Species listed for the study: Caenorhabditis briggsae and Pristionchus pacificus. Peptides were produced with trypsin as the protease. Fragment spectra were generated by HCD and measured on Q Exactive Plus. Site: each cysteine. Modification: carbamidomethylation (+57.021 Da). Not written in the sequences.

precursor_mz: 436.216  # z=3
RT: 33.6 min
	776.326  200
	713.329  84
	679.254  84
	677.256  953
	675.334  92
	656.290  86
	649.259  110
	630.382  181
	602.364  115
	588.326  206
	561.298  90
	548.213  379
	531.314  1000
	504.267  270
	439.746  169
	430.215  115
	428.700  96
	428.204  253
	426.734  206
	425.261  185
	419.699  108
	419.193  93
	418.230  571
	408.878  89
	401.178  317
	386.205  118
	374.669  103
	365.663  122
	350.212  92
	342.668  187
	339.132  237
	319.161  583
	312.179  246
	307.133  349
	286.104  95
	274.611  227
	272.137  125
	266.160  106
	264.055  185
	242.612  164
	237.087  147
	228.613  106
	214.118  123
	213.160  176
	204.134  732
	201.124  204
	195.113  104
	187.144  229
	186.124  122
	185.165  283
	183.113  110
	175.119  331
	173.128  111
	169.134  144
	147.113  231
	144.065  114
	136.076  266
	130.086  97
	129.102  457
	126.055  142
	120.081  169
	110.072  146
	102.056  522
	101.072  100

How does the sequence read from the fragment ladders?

The neutral mass is 1305.626 Da for the 3+ precursor at m/z 436.216.

y-ion ladder, read starting at the C-terminus, from H2O plus a proton (19.018):
y1 147.113: +128.095 = K
y2 204.134: +57.021 = G
y3 319.161: +115.027 = D
y4 418.230: +99.069 = V
y5 531.314: +113.084 = L/I
y6 630.382: +99.068 = V
Difference between MH+ and the last y ion: 676.25 = residues left unassigned

Starting from a proton (1.007), the b series reads from the N-terminus:
b2 272.137: +271.130 = possibly D + R (order not shown)
b3 401.178: +129.041 = E
b4 548.213: +147.035 = M(+15.99)
b5 677.256: +129.043 = E
b6 776.326: +99.070 = V

What the steps support is {271.130}EM(ox)EVLVDGK; they leave the rest open. Leu and Ile weigh the same, so both are written L.

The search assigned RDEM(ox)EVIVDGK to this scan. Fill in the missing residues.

The gap of 271.130 is RD, calculated 271.128.
Total: 1305.623 Da calculated, 1305.626 Da from the precursor.

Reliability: 99%
Marked peaks: 147.11 (y1 +K) | 204.13 (y2 +G) | 319.16 (y3 +D) | 418.23 (y4 +V) | 531.31 (y5 +I) | 266.16 (y5(2+)) | 630.38 (y6 +V) | 272.14 (b2 +RD) | 401.18 (b3 +E) | 548.21 (b4 +M(ox)) | 274.61 (b4(2+)) | 677.26 (b5 +E) | 339.13 (b5(2+)) | 776.33 (b6 +V) | 129.10 (y1-H2O) | 130.09 (y1-NH3) | 186.12 (y2-H2O) | 649.26 (a5) | 430.22 (precursor-H2O(3+)) | 185.17 (int(VI-CO)) | 213.16 (int(VI)) | 102.06 (E immonium)